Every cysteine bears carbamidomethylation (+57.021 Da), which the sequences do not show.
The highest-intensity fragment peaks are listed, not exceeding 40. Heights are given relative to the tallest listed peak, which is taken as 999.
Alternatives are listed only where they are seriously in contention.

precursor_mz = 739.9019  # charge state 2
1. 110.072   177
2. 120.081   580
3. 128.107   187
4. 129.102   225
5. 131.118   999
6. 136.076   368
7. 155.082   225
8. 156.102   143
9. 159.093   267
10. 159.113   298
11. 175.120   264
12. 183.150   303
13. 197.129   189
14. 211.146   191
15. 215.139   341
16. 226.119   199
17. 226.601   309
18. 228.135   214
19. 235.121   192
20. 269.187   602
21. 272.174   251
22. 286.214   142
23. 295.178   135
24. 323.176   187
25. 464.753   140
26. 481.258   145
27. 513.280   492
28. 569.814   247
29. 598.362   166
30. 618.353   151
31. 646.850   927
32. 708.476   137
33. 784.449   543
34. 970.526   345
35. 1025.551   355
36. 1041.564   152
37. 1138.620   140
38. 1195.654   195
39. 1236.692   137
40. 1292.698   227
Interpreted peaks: 175.12 y1; 272.17 y2; 598.36 y5; 784.45 y6; 970.53 y7; 1041.56 y8; 1138.62 y9; 569.81 y9^2+; 1195.65 y10; 1292.70 y11; 646.85 y11^2+; 323.18 b4-H2O; 159.11 a2; 226.12 int. GPA; 513.28 int. WQVV; 159.09 imm. W
Peptide: SVPGPAWWQVVPR (confidence 0.99)
Elemental formula: C71H103N19O16 | Calculated monoisotopic mass: 1477.7830 Da | Error: +4.2 ppm | Share of listed intensity explained: 43% | Bonds covered: 9 of 12

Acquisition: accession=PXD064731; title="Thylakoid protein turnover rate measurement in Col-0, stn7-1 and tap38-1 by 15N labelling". Source species: Arabidopsis thaliana. The sample: strain: Col-0; genotype: wild type; treatment: 15N metabolic labelling. Digestion was done with trypsin. Spectra from Orbitrap Exploris 240, fragmentation method HCD.